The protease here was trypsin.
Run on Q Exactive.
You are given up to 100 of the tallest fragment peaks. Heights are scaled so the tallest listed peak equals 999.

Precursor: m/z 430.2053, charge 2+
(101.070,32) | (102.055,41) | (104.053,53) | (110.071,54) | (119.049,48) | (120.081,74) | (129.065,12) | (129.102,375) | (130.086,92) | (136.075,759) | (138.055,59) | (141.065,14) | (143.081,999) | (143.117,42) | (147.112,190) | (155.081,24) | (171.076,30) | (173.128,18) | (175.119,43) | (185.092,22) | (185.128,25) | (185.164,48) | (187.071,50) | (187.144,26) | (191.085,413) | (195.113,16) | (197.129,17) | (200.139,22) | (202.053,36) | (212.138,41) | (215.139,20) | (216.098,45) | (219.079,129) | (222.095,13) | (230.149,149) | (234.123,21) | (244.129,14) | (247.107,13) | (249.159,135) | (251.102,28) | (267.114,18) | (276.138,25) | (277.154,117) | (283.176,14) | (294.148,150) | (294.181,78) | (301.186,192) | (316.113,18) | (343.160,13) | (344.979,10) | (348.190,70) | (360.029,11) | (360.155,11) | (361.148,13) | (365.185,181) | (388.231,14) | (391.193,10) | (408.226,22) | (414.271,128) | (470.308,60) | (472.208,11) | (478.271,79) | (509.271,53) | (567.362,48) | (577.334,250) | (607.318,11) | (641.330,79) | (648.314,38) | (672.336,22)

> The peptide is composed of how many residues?
Number of residues: 7.

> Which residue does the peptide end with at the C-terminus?
Residue: lysine (K).

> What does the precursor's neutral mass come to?
Taking the proton mass 1.00728 off the m/z and then multiplying by 2 gives 858.396 Da.

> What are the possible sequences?
SMYLAM[+15.9949]K - near certain

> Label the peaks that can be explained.
M immonium = 104.053, y1-H2O = 129.102, y1-NH3 = 130.086, Y immonium = 136.075, y1 = 147.112, a2 = 191.085, b2 = 219.079, y2-CH4SO = 230.149, y2-H2O = 276.138, y2 = 294.148, y3-CH4SO = 301.186, int(YLA) = 348.190, y3 = 365.185, y4-CH4SO = 414.271, y4 = 478.271, y5-CH4SO = 577.334, y5 = 641.330